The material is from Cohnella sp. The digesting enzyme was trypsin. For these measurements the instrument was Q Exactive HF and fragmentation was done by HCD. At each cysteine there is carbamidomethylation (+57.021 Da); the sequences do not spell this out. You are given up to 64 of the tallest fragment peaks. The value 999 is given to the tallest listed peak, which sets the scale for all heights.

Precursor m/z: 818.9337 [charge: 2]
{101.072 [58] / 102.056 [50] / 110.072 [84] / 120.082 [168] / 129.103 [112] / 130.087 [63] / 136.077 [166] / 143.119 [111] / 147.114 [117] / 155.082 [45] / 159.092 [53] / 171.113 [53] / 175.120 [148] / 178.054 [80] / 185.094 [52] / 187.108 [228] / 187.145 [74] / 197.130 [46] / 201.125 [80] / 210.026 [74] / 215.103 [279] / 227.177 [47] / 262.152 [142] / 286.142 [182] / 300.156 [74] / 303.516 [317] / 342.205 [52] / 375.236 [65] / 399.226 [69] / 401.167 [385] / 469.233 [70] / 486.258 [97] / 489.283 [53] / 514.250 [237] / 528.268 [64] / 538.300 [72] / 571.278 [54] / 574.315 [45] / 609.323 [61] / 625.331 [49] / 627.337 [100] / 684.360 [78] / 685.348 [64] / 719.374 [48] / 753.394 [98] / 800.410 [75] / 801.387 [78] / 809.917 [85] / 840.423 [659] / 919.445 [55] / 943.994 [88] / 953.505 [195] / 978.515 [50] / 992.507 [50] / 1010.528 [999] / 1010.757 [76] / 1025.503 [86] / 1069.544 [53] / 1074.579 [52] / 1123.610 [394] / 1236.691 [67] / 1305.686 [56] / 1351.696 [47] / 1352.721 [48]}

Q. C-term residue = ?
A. Arginine, symbol R.

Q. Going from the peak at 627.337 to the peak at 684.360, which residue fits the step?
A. Observed 57.023, residue mass 57.021, matched to glycine (G).

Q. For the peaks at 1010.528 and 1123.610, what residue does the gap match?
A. The gap is 113.082, which matches leucine or isoleucine (L/I), residue mass 113.084.

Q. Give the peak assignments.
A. 175.120: y1, 262.152: y2, 375.236: y3, 538.300: y4, 625.331: y5, 753.394: y6, 840.423: y7, 953.505: y8, 1010.528: y9, 1123.610: y10, 1236.691: y11, 215.103: b2, 286.142: b3, 401.167: b4, 514.250: b5, 627.337: b6, 684.360: b7, 992.507: y9-H2O, 609.323: b6-H2O, 187.108: a2, 486.258: a5, 809.917: precursor-H2O++, 143.119: internal VA-CO, 171.113: internal VA, 201.125: internal IS, 227.177: internal LL, 300.156: internal ADL, 342.205: internal DLL, 399.226: internal VADL, 101.072: imm Q, 136.077: imm Y

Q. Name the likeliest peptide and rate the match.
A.
* DVADLLGISQSYISR 99%

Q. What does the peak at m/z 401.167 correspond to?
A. The peak at m/z 401.167 is assigned to b4, which represents the first 4 residues (DVAD), charge 1+.